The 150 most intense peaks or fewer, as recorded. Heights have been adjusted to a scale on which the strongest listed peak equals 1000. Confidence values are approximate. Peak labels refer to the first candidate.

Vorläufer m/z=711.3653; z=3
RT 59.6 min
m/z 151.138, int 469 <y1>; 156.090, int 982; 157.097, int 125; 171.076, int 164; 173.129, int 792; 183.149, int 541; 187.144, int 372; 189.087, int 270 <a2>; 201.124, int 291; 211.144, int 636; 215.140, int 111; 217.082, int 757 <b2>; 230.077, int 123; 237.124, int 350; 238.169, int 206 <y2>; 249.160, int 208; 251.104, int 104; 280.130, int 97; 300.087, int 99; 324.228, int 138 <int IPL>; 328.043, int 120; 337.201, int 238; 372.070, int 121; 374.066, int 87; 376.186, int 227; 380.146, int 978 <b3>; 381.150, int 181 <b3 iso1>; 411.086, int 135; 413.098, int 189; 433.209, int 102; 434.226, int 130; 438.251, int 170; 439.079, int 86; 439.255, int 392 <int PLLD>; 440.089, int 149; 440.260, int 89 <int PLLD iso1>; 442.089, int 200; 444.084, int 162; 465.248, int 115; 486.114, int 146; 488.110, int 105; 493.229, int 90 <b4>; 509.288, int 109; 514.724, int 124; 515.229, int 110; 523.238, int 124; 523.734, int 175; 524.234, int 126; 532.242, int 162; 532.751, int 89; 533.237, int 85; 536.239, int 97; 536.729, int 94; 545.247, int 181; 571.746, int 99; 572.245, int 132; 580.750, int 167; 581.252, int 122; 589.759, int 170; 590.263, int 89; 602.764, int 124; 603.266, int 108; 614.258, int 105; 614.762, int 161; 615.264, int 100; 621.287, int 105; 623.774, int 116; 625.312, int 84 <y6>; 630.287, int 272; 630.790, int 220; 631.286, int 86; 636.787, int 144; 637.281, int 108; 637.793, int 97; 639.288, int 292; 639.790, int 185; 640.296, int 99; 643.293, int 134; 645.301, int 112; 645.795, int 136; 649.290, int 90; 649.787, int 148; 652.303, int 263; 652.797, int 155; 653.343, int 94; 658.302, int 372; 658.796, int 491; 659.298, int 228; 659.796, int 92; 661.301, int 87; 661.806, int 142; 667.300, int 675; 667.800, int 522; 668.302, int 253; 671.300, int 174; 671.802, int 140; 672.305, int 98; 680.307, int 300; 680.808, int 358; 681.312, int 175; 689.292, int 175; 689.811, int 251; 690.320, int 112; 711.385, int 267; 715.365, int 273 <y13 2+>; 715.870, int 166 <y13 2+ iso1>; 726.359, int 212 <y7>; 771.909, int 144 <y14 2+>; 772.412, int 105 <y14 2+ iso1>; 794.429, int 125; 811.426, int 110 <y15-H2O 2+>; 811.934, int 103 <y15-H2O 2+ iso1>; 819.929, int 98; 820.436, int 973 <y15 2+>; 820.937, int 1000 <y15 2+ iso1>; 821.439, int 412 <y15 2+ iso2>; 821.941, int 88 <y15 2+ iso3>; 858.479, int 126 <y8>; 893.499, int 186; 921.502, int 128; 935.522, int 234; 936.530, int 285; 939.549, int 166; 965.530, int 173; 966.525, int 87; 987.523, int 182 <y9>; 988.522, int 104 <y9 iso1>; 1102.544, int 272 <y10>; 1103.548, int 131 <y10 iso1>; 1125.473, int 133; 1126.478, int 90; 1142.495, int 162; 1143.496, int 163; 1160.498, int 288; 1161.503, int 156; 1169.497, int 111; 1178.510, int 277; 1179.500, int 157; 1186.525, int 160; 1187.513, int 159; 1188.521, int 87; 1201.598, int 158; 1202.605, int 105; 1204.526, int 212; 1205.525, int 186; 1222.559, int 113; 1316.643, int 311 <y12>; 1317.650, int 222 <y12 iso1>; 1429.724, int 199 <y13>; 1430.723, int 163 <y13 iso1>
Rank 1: TDYIPLLDVDEK[+4.0251]TGNSESK[+4.0251]
Certainty: almost certain, 99%
PTMs: a SILAC label on K12 and a SILAC label on K19; Molecular formula: C91H138[2H]8N22O36; Monoisotopic mass: 2131.0772 Da; Precursor mass error: -1.5 ppm; Intensity explained: 29%; Backbone bonds with an ion: 13 of 18; Source protein: Microtubule-associated protein 4 (MAP4, P27816)

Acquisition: The sample analysed here came from Homo sapiens. The study asks how cells tolerate RNA damage caused by the chemotherapeutic nucleoside analogue azacytidine, and identifies RNF25 as a resistance factor and GCN1/GCN2 as mediators of the integrated stress response. Triple-SILAC-labelled HAP1 cells of different genotypes (control AAVS, RNF25, GCN1 or GCN2 knockout) were treated with cytidine or azacytidine for 4 hours. Labels were pooled, and ubiquitylome (diGly) and phosphoproteome enrichments were analysed. Conditions of this sample: strain: HAP1; material: cells; dose: 5 µM; time: 4 hours; extract: diGly (ubiquitin remnant) peptide enrichment. Proteolysis: trypsin. Instrument: Q Exactive Plus (fragmentation by HCD).